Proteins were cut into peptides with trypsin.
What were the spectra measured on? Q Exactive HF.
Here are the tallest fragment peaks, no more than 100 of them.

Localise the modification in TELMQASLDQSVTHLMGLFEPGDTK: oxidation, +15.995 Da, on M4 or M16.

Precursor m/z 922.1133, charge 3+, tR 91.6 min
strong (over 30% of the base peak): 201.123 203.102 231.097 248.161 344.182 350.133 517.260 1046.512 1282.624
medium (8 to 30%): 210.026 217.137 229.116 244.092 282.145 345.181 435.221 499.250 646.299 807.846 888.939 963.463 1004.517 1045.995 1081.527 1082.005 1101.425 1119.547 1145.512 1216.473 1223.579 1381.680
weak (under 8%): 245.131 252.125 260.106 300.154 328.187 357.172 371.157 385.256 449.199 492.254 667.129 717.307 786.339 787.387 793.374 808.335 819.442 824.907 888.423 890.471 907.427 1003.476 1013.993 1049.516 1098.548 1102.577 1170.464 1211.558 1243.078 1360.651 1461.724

The location is M16: TELMQASLDQSVTHLM[Oxidation]GLFEPGDTK. There is a fit between y19 2+ at 1045.995, y20 2+ at 1081.527 and y11 at 1223.579 and M16, and none between y19 2+ at 1045.995, y20 2+ at 1081.527 and y11 at 1223.579 and M4.

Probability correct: 0.99
What each peak is: y5 (517.260) | b2 (231.097) | b3 (344.182) | a2 (203.102) | y2 (248.161) | y10-CH4SO (1046.512) | internal SL (201.123) | y19 2+ (1045.995) | y20 2+ (1081.527) | y9 (963.463) | internal LM-CO (217.137) | y3-H2O (345.181) | y6 (646.299) | internal DQ (244.092) | y5-H2O (499.250) | y11 (1223.579) | internal LD (229.116) | internal LM (245.131) | internal MQ (260.106) | internal PGDT (371.157) | y20-CH4SO 2+ (1049.516) | y13 (1461.724) | y7 (793.374) | y12 (1360.651) | y16 2+ (888.423)